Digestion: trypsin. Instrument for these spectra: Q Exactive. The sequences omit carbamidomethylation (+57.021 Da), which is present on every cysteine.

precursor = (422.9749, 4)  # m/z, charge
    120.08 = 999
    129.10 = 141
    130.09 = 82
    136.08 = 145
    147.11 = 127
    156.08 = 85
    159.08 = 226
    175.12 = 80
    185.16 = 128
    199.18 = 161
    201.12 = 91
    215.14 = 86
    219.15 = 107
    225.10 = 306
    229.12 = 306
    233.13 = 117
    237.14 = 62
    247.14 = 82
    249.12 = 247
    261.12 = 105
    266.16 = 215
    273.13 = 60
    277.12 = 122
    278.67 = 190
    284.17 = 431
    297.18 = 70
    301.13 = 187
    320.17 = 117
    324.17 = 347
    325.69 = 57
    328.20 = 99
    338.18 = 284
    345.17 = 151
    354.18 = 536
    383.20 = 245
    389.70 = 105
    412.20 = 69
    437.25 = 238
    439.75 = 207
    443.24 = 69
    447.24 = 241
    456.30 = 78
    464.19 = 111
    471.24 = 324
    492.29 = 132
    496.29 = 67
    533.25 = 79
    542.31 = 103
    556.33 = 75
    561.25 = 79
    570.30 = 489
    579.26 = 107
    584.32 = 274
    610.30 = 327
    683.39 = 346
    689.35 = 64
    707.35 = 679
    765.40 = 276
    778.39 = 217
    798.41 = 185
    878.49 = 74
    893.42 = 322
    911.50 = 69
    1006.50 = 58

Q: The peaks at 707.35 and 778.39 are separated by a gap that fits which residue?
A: The step is 71.04; alanine (A) has residue mass 71.04 and matches it.

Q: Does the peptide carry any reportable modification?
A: The answer is no.

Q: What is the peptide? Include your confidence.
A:
  ISHVFVIDAPYYHK	99%

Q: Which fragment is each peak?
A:
| m/z | ion |
|---|---|
| 147.11 | y1 |
| 284.17 | y2 |
| 447.24 | y3 |
| 610.30 | y4 |
| 707.35 | y5 |
| 354.18 | y5(2+) |
| 778.39 | y6 |
| 389.70 | y6(2+) |
| 893.42 | y7 |
| 1006.50 | y8 |
| 201.12 | b2 |
| 338.18 | b3 |
| 437.25 | b4 |
| 584.32 | b5 |
| 683.39 | b6 |
| 911.50 | b8 |
| 129.10 | y1-H2O |
| 130.09 | y1-NH3 |
| 266.16 | y2-H2O |
| 320.17 | b3-H2O |
| 556.33 | a5 |
| 219.15 | int(VF-CO) |
| 225.10 | int(SH) |
| 229.12 | int(ID) |
| 233.13 | int(PY-CO) |
| 237.14 | int(HV) |
| 247.14 | int(VF) |
| 261.12 | int(PY) |
| 273.13 | int(YH-CO) |
| 301.13 | int(YH) |
| 324.17 | int(SHV) |
| 464.19 | int(YYH) |
| 471.24 | int(SHVF) |
| 561.25 | int(PYYH) |
| 120.08 | F immonium |
| 136.08 | Y immonium |

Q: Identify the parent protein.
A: Bifunctional enoyl-CoA hydratase/phosphate acetyltransferase (F7D13_04665, A0ABX6EF16, Methylocystis rosea), residues 147 to 160; number of other genes with the same peptide: 1.